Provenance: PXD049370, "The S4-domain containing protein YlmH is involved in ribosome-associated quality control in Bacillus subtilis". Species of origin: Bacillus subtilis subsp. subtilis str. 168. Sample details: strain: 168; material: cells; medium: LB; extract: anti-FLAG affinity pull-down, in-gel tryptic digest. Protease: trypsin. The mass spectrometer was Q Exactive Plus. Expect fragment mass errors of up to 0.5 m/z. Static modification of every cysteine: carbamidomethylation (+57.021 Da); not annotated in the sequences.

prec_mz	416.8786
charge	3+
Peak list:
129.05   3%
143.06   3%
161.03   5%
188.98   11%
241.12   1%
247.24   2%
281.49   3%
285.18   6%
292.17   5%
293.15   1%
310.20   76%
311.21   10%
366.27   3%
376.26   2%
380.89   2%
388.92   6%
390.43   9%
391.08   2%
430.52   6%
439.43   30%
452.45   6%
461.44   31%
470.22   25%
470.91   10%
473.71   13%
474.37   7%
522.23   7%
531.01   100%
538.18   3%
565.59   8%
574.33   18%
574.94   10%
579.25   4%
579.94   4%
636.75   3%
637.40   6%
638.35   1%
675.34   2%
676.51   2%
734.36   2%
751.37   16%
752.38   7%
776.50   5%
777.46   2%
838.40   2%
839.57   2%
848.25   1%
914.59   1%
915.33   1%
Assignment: TSNGITHIDYK
Confidence: 0.99
PTMs: none
Molecular formula: C54H85N15O19
Monoisotopic mass: 1247.6146 Da
Error: -0.5 ppm
Share of listed intensity explained: 66%
Cleavages seen: 6 of 10
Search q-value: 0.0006
Protein match: Small ribosomal subunit protein bS18 (rpsR, P21475)
Peptide ends: one end was not made by the enzyme
Stretches of unproven order: T1-S2, G4-I5, I8-D9, Y10-K11
Assigned peaks: 129.05 y1-H2O+, 161.03 a2+, 188.98 b2+, 285.18 b3-H2O+, 292.17 y2-H2O+, 310.20 y2+, 388.92 y6++, 461.44 b9-H2O++, 470.22 b9++, 473.71 y8++, 531.01 y9++, 538.18 y4+, 565.59 y10-H2O++, 574.33 b6+ or y10++, 675.34 y5+, 776.50 y6+, 777.46 y6+ isotope